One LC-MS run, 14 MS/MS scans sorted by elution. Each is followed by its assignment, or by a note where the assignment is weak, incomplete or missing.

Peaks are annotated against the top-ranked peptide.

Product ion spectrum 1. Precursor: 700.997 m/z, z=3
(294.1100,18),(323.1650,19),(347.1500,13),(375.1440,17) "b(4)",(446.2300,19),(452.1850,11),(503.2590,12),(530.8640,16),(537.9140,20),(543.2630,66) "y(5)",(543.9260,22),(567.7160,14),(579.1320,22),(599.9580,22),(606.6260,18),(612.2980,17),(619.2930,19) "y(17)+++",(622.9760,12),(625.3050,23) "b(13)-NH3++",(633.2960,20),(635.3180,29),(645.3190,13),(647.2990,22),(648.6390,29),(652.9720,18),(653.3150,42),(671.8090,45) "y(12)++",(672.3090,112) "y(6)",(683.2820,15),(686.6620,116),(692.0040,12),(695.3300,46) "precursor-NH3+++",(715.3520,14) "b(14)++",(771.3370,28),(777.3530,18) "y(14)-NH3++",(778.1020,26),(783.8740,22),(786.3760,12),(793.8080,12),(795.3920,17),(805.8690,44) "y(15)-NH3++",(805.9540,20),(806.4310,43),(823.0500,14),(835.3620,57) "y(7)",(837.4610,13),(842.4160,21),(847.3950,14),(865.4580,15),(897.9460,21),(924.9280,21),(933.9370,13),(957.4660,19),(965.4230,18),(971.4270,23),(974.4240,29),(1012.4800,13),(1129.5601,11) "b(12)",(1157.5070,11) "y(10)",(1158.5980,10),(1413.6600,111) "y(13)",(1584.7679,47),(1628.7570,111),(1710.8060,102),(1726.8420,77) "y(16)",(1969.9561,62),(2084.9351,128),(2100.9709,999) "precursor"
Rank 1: SGTEVGR[Deamidated]AGKGQHYEGSSHR (very weak, 35%)
Neutral mass: 2099.969 Da

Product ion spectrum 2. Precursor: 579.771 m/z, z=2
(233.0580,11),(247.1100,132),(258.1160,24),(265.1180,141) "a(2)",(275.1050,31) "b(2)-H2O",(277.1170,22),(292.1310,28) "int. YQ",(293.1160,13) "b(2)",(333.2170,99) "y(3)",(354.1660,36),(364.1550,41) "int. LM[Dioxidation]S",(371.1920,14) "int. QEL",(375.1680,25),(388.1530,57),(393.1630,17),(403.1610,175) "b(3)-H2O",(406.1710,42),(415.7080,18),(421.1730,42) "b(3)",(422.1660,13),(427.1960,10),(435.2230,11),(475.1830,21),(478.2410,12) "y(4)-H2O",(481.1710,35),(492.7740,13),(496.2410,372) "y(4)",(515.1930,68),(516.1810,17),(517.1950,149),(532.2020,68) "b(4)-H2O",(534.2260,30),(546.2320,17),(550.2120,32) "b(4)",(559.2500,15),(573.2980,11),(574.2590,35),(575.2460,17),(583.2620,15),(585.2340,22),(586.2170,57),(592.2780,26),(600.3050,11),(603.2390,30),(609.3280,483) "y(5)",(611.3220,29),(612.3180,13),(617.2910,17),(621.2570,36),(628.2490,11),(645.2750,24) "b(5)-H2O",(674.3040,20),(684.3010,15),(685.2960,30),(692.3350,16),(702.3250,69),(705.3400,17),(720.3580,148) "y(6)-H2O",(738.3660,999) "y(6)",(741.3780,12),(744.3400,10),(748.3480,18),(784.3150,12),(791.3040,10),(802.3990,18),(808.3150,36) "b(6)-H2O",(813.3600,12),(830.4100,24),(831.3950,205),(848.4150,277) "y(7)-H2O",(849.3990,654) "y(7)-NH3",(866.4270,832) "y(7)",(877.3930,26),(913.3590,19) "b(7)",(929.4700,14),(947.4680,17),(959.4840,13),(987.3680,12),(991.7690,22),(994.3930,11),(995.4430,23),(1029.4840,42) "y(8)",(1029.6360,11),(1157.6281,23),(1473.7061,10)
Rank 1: EYQELM[Dioxidation]SVK (strong, 90%)
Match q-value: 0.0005
Neutral mass: 1157.527 Da
Residues the ladder does not order: V8-K9

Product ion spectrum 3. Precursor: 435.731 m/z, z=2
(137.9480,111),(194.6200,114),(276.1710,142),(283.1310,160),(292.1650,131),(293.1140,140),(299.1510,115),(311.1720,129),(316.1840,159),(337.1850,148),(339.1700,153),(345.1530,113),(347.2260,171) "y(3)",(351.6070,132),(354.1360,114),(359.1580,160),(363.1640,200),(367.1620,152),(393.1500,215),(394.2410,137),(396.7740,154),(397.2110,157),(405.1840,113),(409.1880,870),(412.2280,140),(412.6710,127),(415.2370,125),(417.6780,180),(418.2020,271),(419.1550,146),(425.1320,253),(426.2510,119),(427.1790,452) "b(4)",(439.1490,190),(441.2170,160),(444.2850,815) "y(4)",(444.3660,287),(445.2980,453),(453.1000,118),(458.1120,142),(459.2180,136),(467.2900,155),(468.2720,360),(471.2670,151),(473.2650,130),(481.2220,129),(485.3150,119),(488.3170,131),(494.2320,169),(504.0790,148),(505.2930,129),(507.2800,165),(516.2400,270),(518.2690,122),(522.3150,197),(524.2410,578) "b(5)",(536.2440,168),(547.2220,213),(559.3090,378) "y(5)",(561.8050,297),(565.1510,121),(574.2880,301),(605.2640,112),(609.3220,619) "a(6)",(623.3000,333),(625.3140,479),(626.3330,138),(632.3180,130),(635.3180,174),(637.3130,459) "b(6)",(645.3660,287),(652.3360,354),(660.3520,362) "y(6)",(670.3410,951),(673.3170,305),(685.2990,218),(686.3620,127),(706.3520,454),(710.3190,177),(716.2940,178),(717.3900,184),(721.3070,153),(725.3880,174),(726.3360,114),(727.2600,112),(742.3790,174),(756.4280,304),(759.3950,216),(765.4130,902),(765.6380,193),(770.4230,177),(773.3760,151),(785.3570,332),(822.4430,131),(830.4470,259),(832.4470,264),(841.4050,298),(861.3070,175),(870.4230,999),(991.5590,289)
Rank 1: D[Dehydrated]LTDPISK (strong, 85%)
Neutral mass: 869.447 Da
Residues the ladder does not order: D1-L2, S7-K8

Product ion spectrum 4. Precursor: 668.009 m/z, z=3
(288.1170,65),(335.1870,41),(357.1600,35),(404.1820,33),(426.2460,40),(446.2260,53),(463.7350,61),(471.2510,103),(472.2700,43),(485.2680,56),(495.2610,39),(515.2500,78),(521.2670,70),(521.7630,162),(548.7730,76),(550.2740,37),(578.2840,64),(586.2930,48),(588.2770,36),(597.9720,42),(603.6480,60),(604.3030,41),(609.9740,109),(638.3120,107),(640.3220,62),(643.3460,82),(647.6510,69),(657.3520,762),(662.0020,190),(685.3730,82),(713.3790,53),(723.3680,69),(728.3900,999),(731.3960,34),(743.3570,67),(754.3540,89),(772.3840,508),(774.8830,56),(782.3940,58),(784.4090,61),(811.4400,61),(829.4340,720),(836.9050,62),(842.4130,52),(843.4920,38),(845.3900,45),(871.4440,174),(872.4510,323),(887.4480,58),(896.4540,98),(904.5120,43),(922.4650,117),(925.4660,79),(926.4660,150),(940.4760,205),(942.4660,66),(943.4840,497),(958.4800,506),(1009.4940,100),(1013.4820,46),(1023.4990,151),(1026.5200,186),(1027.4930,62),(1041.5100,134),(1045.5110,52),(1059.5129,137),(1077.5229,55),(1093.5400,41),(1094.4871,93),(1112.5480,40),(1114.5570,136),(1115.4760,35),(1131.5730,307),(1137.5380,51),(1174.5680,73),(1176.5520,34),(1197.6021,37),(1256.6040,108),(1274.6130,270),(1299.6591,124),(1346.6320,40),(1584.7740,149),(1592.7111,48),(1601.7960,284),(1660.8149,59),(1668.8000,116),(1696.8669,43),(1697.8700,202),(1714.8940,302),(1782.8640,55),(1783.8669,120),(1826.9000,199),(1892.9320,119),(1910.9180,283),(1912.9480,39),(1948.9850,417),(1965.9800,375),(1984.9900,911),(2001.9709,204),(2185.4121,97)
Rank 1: no reliable match
Neutral mass: 2001.005 Da

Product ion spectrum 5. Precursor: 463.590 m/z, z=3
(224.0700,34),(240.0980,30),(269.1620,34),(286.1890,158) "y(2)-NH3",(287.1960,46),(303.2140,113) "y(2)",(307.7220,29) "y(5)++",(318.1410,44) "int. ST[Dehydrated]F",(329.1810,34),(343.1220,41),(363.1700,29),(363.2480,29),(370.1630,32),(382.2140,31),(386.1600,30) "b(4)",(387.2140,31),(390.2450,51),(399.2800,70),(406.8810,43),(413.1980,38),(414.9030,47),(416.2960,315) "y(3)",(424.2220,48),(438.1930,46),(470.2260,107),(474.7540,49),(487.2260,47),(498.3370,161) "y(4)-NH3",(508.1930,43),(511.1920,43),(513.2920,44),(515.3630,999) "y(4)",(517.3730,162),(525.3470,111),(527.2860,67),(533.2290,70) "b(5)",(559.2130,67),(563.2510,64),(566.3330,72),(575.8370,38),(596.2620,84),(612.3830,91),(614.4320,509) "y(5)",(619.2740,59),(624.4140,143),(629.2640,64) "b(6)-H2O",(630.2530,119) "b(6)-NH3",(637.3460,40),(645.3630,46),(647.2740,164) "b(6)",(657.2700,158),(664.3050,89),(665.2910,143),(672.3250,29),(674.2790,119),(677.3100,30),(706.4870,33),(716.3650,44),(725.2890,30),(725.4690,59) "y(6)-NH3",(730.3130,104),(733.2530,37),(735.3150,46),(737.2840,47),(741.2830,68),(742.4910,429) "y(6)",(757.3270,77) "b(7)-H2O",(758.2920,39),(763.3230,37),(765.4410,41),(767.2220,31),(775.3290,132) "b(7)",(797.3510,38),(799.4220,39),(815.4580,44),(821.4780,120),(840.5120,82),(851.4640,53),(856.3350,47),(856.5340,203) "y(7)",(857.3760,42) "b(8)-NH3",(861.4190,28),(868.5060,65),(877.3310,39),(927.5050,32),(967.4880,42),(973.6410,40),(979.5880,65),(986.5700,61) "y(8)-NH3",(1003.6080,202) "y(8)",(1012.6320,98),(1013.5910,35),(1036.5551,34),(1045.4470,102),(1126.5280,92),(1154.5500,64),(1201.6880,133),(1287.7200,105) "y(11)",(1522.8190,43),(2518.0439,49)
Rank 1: TNST[Dehydrated]FNQVVLKR (very weak, 30%) or T[Dehydrated]NSTFNQVVLKR (very weak, 30%) or TNS[Dehydrated]TFNQVVLKR (very weak, 25%)
Too few site-determining ions to place the modification firmly.
Neutral mass: 1387.748 Da

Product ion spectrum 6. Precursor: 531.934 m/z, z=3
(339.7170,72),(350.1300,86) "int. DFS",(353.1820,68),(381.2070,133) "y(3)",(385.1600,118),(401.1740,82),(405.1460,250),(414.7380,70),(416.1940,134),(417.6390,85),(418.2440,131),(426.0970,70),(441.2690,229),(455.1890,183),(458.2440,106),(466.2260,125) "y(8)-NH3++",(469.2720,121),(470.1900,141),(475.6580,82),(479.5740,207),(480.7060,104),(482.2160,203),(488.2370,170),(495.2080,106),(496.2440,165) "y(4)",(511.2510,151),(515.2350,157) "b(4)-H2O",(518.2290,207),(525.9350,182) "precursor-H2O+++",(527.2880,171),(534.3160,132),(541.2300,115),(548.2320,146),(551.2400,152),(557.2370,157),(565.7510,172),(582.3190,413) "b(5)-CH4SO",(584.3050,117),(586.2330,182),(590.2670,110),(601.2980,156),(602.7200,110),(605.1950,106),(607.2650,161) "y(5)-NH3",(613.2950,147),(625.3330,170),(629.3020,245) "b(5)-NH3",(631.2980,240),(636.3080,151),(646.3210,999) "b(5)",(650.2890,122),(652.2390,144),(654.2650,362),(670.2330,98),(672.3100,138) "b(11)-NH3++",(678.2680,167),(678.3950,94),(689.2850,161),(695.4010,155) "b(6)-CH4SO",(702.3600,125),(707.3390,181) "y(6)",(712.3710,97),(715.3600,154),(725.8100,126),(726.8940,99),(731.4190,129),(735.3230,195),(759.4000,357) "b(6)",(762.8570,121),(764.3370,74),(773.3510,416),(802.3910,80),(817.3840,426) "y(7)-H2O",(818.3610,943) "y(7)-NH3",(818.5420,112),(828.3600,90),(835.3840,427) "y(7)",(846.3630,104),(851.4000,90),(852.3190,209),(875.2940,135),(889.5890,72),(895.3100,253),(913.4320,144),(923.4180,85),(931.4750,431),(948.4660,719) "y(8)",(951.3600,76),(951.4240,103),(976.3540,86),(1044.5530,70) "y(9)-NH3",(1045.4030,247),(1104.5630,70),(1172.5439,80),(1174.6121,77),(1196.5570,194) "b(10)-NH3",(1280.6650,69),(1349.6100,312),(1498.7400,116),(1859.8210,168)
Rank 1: KM[Oxidation]QELLQT[Dehydrated]QDFSK (weak, 40%)
Neutral mass: 1592.780 Da

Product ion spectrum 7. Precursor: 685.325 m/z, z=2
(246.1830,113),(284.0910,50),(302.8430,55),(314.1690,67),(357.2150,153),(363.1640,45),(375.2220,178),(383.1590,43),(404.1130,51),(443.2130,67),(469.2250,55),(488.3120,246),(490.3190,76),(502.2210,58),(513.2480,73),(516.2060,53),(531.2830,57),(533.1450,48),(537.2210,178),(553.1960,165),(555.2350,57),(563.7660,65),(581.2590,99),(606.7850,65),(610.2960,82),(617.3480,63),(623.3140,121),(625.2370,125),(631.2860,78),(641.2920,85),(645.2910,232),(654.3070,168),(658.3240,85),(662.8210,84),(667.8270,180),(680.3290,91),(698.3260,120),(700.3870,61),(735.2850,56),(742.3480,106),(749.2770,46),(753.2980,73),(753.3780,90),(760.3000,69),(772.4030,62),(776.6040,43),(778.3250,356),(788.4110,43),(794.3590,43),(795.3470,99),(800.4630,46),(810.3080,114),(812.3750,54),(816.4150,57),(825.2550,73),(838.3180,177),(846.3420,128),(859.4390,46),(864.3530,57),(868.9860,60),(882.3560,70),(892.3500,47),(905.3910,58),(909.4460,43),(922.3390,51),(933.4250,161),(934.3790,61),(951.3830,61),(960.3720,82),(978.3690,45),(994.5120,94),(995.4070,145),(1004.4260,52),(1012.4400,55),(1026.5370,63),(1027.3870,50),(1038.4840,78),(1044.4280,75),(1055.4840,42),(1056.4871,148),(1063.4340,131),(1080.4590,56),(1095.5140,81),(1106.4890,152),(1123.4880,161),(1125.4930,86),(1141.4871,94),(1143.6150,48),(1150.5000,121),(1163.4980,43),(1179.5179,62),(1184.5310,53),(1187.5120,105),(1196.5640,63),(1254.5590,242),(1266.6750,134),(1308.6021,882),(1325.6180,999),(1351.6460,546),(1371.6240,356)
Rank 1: no reliable match
Neutral mass: 1368.635 Da

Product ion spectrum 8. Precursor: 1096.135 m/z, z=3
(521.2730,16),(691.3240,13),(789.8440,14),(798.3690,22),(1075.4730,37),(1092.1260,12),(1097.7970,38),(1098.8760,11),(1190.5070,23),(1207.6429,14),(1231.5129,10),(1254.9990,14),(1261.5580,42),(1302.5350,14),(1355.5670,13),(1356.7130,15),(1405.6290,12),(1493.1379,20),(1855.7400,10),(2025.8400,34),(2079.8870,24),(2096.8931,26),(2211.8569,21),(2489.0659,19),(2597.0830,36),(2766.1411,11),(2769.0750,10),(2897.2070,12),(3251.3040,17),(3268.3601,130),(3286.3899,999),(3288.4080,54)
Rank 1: not identified
Neutral mass: 3285.383 Da

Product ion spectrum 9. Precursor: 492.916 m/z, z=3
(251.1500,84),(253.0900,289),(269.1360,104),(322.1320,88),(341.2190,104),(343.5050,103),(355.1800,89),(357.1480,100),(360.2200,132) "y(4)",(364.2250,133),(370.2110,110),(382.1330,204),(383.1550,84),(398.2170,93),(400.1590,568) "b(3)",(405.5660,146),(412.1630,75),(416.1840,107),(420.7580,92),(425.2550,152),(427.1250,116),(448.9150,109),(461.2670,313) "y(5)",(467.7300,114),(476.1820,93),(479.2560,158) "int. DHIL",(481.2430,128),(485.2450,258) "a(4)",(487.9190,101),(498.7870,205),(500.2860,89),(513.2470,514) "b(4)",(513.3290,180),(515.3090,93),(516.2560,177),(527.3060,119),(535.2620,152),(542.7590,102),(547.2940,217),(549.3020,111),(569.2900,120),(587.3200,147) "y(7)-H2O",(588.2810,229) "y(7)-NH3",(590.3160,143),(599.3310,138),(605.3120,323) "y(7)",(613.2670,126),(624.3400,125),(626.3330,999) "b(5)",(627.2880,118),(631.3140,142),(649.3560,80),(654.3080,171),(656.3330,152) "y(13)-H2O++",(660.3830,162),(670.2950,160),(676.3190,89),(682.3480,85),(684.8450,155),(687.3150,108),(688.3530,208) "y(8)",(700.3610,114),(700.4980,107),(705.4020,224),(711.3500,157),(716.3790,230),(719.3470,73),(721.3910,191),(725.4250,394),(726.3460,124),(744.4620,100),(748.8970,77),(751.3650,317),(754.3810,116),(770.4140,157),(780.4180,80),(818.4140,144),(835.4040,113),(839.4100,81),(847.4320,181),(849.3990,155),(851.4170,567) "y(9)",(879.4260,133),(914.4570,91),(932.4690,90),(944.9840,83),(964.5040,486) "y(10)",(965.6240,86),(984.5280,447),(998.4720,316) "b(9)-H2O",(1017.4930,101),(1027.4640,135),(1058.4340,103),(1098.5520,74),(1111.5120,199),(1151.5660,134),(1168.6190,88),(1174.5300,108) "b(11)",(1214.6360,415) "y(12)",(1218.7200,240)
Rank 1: FDHILYT[Dehydrated]GSTGVGK (weak, 50%) or FDHILYTGS[Dehydrated]TGVGK (very weak, 35%)
Too few site-determining ions to place the modification firmly.
Neutral mass: 1475.726 Da

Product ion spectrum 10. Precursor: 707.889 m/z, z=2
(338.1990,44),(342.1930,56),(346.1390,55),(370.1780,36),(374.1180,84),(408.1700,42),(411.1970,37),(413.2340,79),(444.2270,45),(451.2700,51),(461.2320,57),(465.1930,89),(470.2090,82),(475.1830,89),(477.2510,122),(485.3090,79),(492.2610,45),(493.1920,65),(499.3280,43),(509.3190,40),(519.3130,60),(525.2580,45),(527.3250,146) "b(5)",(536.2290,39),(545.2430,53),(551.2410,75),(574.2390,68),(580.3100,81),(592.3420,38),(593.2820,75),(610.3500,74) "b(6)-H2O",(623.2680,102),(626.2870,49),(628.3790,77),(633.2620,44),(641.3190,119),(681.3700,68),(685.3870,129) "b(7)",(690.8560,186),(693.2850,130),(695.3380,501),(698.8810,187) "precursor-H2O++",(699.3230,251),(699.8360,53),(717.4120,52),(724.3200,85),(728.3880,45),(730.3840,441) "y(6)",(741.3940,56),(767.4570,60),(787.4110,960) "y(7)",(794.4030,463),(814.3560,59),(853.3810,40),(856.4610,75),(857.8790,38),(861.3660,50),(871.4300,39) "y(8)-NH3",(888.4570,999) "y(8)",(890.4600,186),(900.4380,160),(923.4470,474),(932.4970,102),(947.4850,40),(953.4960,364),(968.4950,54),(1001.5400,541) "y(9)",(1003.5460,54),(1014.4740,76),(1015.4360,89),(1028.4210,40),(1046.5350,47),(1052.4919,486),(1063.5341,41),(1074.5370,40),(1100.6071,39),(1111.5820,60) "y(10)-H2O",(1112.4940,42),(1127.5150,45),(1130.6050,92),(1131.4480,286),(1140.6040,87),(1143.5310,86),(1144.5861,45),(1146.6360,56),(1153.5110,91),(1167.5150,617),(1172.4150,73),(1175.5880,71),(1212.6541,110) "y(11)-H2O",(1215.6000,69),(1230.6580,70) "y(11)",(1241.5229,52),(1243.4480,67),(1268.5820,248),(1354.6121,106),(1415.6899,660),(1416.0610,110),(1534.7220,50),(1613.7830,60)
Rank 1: LATQLTGP[Oxidation]VM[Oxidation]PVR (very weak, 20%) or LATQLTGPVM[Oxidation]P[Oxidation]VR (very weak, 20%)
Too few site-determining ions to place the modification firmly.
Neutral mass: 1413.763 Da

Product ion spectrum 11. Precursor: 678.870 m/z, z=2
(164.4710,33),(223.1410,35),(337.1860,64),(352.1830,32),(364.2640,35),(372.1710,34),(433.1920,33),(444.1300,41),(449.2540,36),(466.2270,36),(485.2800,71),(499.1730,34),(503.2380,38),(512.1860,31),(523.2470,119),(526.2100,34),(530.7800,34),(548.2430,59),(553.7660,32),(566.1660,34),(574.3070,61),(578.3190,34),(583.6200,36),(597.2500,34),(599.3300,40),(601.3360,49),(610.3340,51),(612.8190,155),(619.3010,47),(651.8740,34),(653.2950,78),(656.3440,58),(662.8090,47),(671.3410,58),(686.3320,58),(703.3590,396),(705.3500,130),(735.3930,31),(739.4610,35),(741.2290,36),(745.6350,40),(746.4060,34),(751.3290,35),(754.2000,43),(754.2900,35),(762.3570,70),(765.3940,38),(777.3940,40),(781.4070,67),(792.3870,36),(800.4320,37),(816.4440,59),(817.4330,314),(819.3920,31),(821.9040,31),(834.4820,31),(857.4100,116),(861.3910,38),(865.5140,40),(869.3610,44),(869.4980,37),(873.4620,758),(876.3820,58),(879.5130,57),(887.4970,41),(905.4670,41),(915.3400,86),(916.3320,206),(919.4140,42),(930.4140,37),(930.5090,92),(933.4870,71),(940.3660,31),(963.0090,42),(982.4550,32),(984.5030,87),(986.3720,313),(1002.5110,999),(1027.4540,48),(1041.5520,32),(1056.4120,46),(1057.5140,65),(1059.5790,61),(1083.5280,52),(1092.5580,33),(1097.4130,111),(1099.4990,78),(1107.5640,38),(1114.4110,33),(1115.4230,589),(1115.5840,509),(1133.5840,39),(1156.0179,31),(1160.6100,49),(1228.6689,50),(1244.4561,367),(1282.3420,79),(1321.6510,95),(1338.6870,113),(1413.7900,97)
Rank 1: no confident match
Neutral mass: 1355.725 Da

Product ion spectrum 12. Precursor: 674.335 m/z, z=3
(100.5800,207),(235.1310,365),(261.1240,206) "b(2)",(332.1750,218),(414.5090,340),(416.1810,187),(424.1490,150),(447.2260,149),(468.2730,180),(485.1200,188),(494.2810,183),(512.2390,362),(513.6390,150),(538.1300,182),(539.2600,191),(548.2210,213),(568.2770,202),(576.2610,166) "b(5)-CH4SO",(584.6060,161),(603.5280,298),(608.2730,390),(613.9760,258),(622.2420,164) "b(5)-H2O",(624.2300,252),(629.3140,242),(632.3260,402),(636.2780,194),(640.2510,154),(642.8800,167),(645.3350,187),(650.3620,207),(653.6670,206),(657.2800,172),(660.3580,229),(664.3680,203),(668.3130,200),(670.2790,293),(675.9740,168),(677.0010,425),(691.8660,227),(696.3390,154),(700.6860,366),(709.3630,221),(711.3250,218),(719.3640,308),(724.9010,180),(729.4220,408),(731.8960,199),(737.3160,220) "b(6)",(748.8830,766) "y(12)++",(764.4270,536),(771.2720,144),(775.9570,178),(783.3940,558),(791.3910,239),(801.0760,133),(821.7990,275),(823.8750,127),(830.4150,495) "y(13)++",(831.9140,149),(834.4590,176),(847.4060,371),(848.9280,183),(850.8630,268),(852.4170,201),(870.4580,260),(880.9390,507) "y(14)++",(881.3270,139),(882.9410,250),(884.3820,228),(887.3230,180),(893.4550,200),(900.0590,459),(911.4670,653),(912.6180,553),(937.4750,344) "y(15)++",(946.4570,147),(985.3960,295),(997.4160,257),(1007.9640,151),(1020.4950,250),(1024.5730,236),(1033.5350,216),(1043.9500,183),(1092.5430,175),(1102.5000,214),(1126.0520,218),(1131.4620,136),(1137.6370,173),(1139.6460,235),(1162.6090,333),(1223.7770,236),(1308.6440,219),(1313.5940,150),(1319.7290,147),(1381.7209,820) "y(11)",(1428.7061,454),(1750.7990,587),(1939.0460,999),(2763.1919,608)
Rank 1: M[Oxidation]LTYDPMLLFTGRTW[Dioxidation]K (very weak, 20%) or M[Oxidation]LTYDPM[Dioxidation]LLFTGRTWK (very weak, 15%)
Too few site-determining ions to place the modification firmly.
Neutral mass: 2019.983 Da

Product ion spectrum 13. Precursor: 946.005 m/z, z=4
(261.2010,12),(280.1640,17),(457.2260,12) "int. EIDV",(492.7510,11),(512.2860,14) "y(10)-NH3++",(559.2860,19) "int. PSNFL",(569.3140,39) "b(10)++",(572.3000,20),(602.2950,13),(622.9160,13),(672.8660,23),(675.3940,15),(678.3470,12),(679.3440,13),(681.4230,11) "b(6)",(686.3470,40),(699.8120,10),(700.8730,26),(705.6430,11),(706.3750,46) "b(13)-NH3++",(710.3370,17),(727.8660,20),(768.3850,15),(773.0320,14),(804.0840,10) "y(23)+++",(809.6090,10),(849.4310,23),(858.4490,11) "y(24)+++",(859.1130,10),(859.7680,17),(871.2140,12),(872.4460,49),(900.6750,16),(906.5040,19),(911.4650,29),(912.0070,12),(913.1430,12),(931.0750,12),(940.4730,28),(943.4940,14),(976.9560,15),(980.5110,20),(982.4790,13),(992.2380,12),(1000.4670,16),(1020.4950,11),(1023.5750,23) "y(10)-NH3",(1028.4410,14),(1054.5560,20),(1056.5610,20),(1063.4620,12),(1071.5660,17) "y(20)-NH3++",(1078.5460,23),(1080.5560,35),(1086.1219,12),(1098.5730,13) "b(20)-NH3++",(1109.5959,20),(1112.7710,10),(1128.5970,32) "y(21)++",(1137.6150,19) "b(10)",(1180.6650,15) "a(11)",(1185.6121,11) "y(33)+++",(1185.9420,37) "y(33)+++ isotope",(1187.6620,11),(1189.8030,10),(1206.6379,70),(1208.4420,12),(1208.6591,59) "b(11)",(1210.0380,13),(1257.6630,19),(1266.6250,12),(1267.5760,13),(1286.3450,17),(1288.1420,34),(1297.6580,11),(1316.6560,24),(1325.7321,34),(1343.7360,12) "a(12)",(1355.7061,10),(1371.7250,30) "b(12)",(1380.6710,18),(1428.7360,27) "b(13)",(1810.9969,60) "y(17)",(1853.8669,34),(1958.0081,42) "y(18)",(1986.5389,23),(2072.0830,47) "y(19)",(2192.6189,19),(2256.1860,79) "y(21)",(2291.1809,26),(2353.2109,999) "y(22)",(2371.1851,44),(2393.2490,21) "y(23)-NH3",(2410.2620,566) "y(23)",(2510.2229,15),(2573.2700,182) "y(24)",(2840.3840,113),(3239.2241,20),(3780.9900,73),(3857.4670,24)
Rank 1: LITKPQNLNDAYGPPSNFLEIDVSNPQTVGVGR[Methyl]GR (very weak, 20%) or LITKPQNLNDAYGPPSNFLE[Methyl]IDVSNPQTVGVGRGR (very weak, 5%)
Too few site-determining ions to place the modification firmly.
Neutral mass: 3779.991 Da

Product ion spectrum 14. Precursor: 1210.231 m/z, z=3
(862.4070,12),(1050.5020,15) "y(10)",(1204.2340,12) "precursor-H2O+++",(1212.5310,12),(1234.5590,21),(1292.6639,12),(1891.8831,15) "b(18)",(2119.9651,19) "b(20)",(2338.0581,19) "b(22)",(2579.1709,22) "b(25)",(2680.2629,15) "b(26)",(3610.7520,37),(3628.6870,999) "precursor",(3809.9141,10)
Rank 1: ITGGSHFYVSDEAQNN[Deamidated]GLIDAFGALTSGNTDLSQK (very weak, 35%) or ITGGSHFYVSDEAQN[Deamidated]NGLIDAFGALTSGNTDLSQK (very weak, 5%)
Too few site-determining ions to place the modification firmly.
Neutral mass: 3627.671 Da

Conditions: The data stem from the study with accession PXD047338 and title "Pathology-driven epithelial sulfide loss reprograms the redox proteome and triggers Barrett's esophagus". The sample was obtained from Homo sapiens. Sample conditions: material: esophageal biopsy. Proteins were subjected to digestion with trypsin. Mass spectrometer used: timsTOF Pro 2.